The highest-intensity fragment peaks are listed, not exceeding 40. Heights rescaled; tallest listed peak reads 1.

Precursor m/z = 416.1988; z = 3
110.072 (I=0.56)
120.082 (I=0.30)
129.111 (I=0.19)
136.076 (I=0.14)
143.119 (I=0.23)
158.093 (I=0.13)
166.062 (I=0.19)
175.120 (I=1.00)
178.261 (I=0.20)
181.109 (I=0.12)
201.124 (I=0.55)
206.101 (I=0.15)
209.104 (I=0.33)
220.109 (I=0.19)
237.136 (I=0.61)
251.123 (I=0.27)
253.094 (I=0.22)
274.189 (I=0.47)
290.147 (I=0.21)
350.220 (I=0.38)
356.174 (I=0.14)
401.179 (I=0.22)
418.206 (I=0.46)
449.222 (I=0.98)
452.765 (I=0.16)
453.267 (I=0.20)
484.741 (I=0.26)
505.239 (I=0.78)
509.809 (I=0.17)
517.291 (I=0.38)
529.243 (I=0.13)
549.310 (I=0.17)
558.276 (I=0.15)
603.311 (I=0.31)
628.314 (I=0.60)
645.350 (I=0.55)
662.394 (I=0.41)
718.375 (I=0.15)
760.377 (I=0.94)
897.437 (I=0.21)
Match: MFAHDQGWVR (0.99)
Modifications: none
Elemental formula: C56H79N17O14S
Theoretical neutral mass: 1245.5713 Da
Bond coverage: 8 of 9
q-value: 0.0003
Protein: phosphoenolpyruvate--protein phosphotransferase (ptsP, Q2K3T0)
Position in protein: 256-265
Protein's organism: Rhizobium etli
Residues whose order the peaks leave open: G7-W8
Identified fragments:
- 175.120: y1
- 274.189: y2
- 517.291: y4
- 645.350: y5
- 760.377: y6
- 897.437: y7
- 449.222: y7++
- 484.741: y8++
- 558.276: y9++
- 158.093: y1-NH3
- 251.123: a2
- 181.109: int AH-CO
- 209.104: int AH
- 253.094: int HD
- 356.174: int FAH
- 110.072: imm H
- 120.082: imm F

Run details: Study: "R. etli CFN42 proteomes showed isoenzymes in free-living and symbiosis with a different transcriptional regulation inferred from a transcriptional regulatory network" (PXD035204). The biological source of the sample is Rhizobium etli CFN 42. Recorded for this sample: strain: CFN42; material: bacteroids from root nodules; setting: symbiosis with Phaseolus vulgaris; time: 18 days post-inoculation. The protease used was trypsin. Instrument and fragmentation method: LTQ, HCD.